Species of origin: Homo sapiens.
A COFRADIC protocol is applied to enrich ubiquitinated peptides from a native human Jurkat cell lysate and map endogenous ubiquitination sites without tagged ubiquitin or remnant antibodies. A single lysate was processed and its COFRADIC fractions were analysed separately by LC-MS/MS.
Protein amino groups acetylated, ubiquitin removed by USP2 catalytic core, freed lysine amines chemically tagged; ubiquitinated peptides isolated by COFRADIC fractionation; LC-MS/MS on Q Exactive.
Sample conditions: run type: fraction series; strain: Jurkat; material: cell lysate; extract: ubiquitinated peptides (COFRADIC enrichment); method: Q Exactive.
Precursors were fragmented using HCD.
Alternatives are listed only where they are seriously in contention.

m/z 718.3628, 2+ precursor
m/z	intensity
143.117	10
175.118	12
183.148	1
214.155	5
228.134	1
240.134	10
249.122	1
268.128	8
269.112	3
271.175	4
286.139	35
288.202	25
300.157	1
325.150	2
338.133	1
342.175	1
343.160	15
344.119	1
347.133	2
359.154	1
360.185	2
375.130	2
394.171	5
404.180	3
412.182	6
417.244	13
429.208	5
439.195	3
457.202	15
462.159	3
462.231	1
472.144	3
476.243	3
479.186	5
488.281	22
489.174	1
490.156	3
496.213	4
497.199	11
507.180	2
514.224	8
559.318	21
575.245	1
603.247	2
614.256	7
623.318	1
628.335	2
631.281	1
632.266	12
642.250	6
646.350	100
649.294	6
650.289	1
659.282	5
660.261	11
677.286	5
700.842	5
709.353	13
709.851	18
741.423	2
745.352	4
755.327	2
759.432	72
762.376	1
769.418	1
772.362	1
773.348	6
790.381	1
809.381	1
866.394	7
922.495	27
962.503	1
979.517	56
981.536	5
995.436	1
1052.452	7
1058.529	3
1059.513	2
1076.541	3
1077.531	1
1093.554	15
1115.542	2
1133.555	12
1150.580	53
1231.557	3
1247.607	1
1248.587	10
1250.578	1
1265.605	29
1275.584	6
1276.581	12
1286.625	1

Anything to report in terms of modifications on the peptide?
Yes, this peptide has acetylation on the N-terminus.

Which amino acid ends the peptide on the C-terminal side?
That is arginine (R).

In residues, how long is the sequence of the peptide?
A total of 13 residues.

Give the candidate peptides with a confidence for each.
  (+42.01)-KDGNGYISAAELR - almost certain

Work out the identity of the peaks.
175.118 = y1+; 288.202 = y2+; 417.244 = y3+; 488.281 = y4+; 559.318 = y5+; 646.350 = y6+; 759.432 = y7+; 922.495 = y8+; 979.517 = y9+; 1093.554 = y10+; 1150.580 = y11+; 1265.605 = y12+; 286.139 = b2+; 343.160 = b3+; 457.202 = b4+; 514.224 = b5+; 677.286 = b6+; 271.175 = y2-NH3+; 628.335 = y6-H2O+; 741.423 = y7-H2O+; 1076.541 = y10-NH3+; 1133.555 = y11-NH3+; 1247.607 = y12-H2O+; 1248.587 = y12-NH3+; 268.128 = b2-H2O+; 269.112 = b2-NH3+; 325.150 = b3-H2O+; 439.195 = b4-H2O+; 496.213 = b5-H2O+; 497.199 = b5-NH3+; 659.282 = b6-H2O+; 660.261 = b6-NH3+; 772.362 = b7-H2O+; 773.348 = b7-NH3+; 143.117 = a1+; 429.208 = a4+; 649.294 = a6+; 709.353 = precursor-H2O++; 709.851 = precursor-NH3++; 344.119 = int. DGNG; 359.154 = int. SAAE

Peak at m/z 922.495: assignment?
Assignment for m/z 922.495: y8+, i.e. the last 8 residues (YISAAELR), charge 1+.

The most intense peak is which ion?
The peak at m/z 646.350 is the ion y6+, which here means the last 6 residues (SAAELR), charge 1+.